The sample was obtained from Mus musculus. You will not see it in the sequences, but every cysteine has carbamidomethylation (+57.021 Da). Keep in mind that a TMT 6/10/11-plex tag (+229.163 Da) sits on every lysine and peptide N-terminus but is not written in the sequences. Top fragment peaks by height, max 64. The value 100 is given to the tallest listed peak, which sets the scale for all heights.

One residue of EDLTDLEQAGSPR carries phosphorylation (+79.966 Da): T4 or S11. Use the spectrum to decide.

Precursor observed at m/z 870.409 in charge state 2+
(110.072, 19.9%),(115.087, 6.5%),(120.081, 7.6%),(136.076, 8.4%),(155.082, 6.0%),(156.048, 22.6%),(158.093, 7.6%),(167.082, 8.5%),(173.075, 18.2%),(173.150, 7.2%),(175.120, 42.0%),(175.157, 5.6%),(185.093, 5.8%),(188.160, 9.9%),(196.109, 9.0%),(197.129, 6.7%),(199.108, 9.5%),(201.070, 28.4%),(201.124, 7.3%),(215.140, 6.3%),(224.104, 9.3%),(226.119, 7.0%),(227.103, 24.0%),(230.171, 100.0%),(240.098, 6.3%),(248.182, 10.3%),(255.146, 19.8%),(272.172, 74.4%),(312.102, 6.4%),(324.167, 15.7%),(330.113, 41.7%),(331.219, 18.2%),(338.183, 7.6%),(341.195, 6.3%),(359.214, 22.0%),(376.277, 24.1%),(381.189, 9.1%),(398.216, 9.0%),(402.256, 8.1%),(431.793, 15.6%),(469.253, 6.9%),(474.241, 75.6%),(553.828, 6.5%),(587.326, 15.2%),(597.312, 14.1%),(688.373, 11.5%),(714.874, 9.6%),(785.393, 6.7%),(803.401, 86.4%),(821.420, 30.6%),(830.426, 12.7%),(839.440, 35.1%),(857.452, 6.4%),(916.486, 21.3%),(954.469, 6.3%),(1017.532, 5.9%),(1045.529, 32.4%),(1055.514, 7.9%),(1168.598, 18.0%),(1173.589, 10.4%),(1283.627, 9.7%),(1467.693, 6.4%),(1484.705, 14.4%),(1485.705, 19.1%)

The site of modification is S11; the peptide is EDLTDLEQAGS(ph)PR. S11, not T4, is consistent with b5 at 803.401, b6 at 916.486 and b7 at 1045.529.

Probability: 99%
Assigned peaks: cleaved tag = 230.171, b5 = 803.401, b2 = 474.241, y2 = 272.172, y1 = 175.120, y8-H3PO4 = 839.440, b7 = 1045.529, parent-H3PO4^2+ = 821.420, b1 = 359.214, b6 = 916.486, y2-NH3 = 255.146, a1 = 331.219, y11-H3PO4 = 1168.598, b3 = 587.326, y6-H3PO4 = 597.312, b4 = 688.373, b8 = 1173.589, b10-H2O = 1283.627, y4-H3PO4 = 398.216, y10-H3PO4 = 1055.514, y1-NH3 = 158.093, y5-H3PO4 = 469.253, int. LT-H2O = 197.129, b5-H2O = 785.393, y9-H3PO4 = 954.469, y3-H3PO4 = 341.195, int. LT = 215.140, a7 = 1017.532